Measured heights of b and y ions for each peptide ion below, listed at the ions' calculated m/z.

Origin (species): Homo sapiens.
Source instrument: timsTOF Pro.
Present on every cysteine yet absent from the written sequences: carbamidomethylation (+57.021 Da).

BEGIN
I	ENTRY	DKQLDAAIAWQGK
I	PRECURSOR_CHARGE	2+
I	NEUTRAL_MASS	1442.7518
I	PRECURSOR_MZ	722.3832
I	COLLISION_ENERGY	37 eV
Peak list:
- (244.129, 26) [b2]
- (332.193, 88) [y3]
- (485.272, 53) [b4]
- (518.272, 53) [y4]
- (589.309, 65) [y5]
- (600.299, 30) [b5]
- (671.336, 94) [b6]
- (702.393, 47) [y6]
- (742.373, 34) [b7]
- (773.430, 100) [y7]
- (844.468, 43) [y8]
- (855.457, 16) [b8]
- (926.494, 49) [b9]
- (959.495, 30) [y9]
- (1072.579, 47) [y10]
- (1112.573, 71) [b10]
- (1200.637, 59) [y11]
- (1240.632, 32) [b11]
END

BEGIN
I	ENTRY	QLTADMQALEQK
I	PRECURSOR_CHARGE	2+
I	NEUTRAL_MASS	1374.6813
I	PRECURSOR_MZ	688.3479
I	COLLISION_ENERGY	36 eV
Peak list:
- (404.214, 79) [y3]
- (517.298, 59) [y4]
- (529.262, 97) [b5]
- (588.335, 99) [y5]
- (660.302, 77) [b6]
- (716.394, 67) [y6]
- (847.434, 100) [y7]
- (859.398, 55) [b8]
- (962.461, 66) [y8]
- (972.482, 23) [b9]
- (1033.498, 50) [y9]
- (1134.546, 83) [y10]
- (1247.630, 27) [y11]
END

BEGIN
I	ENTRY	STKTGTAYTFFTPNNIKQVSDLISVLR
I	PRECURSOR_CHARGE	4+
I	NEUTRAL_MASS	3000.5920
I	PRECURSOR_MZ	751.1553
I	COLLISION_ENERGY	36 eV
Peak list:
- (474.303, 95) [y4]
- (576.299, 31) [b6]
- (587.388, 38) [y5]
- (603.295, 15) [b11²⁺]
- (629.380, 51) [y11²⁺]
- (647.336, 100) [b7]
- (653.819, 72) [b12²⁺]
- (700.472, 54) [y6]
- (810.399, 55) [b8]
- (815.499, 56) [y7]
- (848.491, 60) [y15²⁺]
- (899.015, 51) [y16²⁺]
- (902.531, 39) [y8]
- (911.447, 36) [b9]
- (972.549, 70) [y17²⁺]
- (1001.599, 45) [y9]
- (1046.083, 16) [y18²⁺]
- (1058.515, 50) [b10]
- (1096.607, 55) [y19²⁺]
- (1129.658, 55) [y10]
- (1151.571, 31) [b21²⁺]
- (1205.584, 25) [b11]
- (1257.753, 20) [y11]
END

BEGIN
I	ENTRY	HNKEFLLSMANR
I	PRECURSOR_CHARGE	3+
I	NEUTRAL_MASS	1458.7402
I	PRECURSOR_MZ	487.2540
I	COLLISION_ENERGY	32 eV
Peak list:
- (252.109, 38) [b2]
- (289.162, 67) [y2]
- (360.199, 35) [y3]
- (491.239, 37) [y4]
- (509.247, 87) [b4]
- (578.271, 100) [y5]
- (656.315, 30) [b5]
- (691.356, 31) [y6]
- (769.399, 14) [b6]
- (804.440, 12) [y7]
- (951.508, 28) [y8]
END

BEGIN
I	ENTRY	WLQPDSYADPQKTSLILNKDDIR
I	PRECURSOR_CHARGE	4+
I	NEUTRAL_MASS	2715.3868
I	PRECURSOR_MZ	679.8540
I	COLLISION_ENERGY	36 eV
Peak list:
- (288.203, 31) [y2]
- (300.171, 100) [b2]
- (437.243, 87) [y7²⁺]
- (518.257, 28) [y4]
- (646.352, 43) [y5]
- (708.414, 46) [y12²⁺]
- (760.395, 48) [y6]
- (914.002, 67) [y16²⁺]
- (986.563, 42) [y8]
- (1076.468, 6) [b9]
- (1099.647, 29) [y9]
- (1100.076, 46) [b19²⁺]
END

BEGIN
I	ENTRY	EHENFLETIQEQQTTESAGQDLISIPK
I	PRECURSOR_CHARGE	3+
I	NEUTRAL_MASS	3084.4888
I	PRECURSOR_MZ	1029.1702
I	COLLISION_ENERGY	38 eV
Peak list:
- (444.282, 70) [y4]
- (510.194, 77) [b4]
- (670.450, 100) [y6]
- (770.347, 70) [b6]
- (794.415, 57) [y15²⁺]
- (864.397, 81) [b14²⁺]
- (899.389, 55) [b7]
- (970.557, 63) [y9]
- (986.995, 88) [y18²⁺]
- (1000.437, 8) [b8]
- (1041.594, 66) [y10]
- (1043.537, 25) [y19²⁺]
- (1128.626, 59) [y11]
- (1158.582, 79) [y21²⁺]
- (1208.530, 95) [b21²⁺]
- (1257.668, 30) [y12]
- (1470.199, 8) [b26²⁺]
- (1498.681, 18) [b12]
END

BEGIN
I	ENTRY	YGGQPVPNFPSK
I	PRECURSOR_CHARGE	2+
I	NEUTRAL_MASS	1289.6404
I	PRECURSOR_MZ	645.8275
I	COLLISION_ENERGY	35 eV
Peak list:
- (221.092, 59) [b2]
- (331.198, 91) [y3]
- (478.266, 84) [y4]
- (503.225, 99) [b5]
- (689.362, 100) [y6]
- (788.430, 58) [y7]
- (885.483, 41) [y8]
END

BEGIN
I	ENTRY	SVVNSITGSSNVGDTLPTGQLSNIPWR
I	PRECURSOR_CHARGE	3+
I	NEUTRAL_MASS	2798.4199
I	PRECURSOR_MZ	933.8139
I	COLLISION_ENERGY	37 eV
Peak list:
- (458.251, 59) [y3]
- (507.280, 33) [y8²⁺]
- (634.841, 86) [y11²⁺]
- (758.404, 45) [b8]
- (772.410, 20) [y6]
- (799.420, 57) [y14²⁺]
- (845.436, 45) [b9]
- (885.494, 57) [y7]
- (934.487, 100) [y17²⁺]
- (1013.553, 53) [y8]
- (1100.553, 51) [y21²⁺]
- (1145.580, 34) [b12]
- (1157.095, 46) [y22²⁺]
- (1268.675, 27) [y11]
END